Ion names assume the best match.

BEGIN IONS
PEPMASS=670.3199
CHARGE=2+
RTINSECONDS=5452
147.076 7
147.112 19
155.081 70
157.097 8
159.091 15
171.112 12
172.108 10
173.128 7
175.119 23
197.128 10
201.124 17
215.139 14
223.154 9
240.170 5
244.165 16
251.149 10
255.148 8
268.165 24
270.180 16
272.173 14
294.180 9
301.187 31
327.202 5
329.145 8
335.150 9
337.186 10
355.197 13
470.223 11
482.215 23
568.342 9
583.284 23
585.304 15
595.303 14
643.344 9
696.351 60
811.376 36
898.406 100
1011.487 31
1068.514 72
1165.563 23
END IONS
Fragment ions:
| m/z | ion |
|---|---|
| 147.08 | a2 |
| 155.08 | internal-PG |
| 171.11 | internal-GL |
| 173.13 | internal-LS-CO |
| 175.12 | y1 |
| 197.13 | internal-TI-H2O |
| 201.12 | internal-LS |
| 215.14 | internal-TI |
| 268.17 | internal-PGL |
| 329.15 | b4 |
| 335.15 | y2 |
| 355.20 | internal-SPGL |
| 470.22 | internal-PGLSD |
| 482.22 | y3 |
| 583.28 | y10(2+) |
| 595.30 | y4 |
| 696.35 | y5 |
| 811.38 | y6 |
| 898.41 | y7 |
| 1011.49 | y8 |
| 1068.51 | y9 |
| 1165.56 | y10 |
Shortlist: {"SSPGLSDTIFC[+57.0215]R": "secure, 99%"}
Molecular formula: C56H90N16O20S | Calculated mass: 1338.6238 Da | Precursor error: +1.1 ppm | Intensity explained: 74% | From protein: Ubiquitin carboxyl-terminal hydrolase MINDY-3 (MINDY3, Q9H8M7) | Location: 17-28 | Measured neutral mass: 1338.625 Da | Stretches of unproven order: none

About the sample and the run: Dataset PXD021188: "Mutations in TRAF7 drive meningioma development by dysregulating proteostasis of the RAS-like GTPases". The sample was obtained from Homo sapiens. The proteins had been digested by trypsin. Measured on Q Exactive HF.